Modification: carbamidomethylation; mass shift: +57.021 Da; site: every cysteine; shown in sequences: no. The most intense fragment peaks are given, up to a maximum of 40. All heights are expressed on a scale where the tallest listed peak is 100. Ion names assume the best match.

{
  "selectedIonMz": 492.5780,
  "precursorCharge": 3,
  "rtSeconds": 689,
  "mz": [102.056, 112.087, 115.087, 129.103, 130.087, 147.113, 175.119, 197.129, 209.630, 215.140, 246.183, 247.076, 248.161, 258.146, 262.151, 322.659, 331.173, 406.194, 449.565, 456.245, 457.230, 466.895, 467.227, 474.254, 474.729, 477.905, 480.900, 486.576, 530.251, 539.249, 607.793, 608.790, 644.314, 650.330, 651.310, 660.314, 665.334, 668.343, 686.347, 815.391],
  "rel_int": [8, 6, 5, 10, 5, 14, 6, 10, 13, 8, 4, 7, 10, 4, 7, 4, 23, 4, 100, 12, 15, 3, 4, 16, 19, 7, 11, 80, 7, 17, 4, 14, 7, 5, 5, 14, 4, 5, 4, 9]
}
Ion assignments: {"175.119": "y1", "262.151": "y2", "209.630": "y3++", "331.173": "y5++", "474.729": "y8++", "539.249": "y9++", "449.565": "y11+++", "686.347": "b6", "815.391": "b7", "607.793": "b10++", "651.310": "b11++", "644.314": "y5-NH3", "322.659": "y5-NH3++", "530.251": "y9-H2O++", "608.790": "y10-NH3++", "665.334": "y11-NH3++", "668.343": "b6-H2O", "102.056": "a1", "215.140": "a2", "486.576": "prec-H2O+++", "112.087": "R-NH3 immonium"}
First choice: ELREGTENERSR
Conf.: very strong
Molecular formula: C57H98N22O24 | Calculated mass: 1474.7124 Da | Backbone bonds with an ion: 8 of 11 | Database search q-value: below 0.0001 | Protein match: Stromal interaction molecule 1 (Stim1, P70302) | Organism: Mus musculus | Order not fixed by the main ion series: L2-R3, G5-T6, N8-E9

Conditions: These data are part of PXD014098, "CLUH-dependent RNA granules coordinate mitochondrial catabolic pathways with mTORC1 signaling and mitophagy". The sample analysed here came from Mus musculus. Conditions of this sample: material: primary hepatocytes; genotype: liver-specific Cluh knockout. Protease used: trypsin. The spectra come from Q Exactive, and fragmentation was by HCD.